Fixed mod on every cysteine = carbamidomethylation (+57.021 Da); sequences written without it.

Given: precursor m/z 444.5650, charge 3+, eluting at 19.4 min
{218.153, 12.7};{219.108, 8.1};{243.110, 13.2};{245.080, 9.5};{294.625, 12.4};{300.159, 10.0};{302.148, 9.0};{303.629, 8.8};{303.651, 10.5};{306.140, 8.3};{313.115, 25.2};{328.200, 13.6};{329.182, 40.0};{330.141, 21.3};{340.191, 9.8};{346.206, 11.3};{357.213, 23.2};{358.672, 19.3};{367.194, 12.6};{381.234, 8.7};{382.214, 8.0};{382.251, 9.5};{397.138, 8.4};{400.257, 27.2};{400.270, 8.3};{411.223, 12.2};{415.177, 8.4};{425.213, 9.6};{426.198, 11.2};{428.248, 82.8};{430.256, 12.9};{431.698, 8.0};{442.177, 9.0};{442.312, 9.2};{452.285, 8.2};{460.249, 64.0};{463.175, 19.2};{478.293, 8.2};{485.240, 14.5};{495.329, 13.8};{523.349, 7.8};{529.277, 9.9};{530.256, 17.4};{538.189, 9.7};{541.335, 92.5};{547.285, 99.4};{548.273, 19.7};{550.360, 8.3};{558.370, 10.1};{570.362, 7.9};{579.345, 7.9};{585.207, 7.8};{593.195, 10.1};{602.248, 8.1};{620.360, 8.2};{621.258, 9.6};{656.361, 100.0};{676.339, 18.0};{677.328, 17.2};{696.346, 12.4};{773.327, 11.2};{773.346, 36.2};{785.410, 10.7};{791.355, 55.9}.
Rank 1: no peptide assigned

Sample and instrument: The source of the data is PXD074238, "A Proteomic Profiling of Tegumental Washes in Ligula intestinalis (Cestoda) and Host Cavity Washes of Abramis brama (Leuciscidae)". The study characterises the host–parasite interface between Ligula intestinalis plerocercoids and their fish host, the common bream. Proteomes of tegumental washes from the parasite surface and of body cavity washes from infected and uninfected bream were compared, with each sample run in duplicate. Sample conditions: extract: PBS wash with protease inhibitors. The sample was digested using trypsin. Data acquired on timsTOF Pro.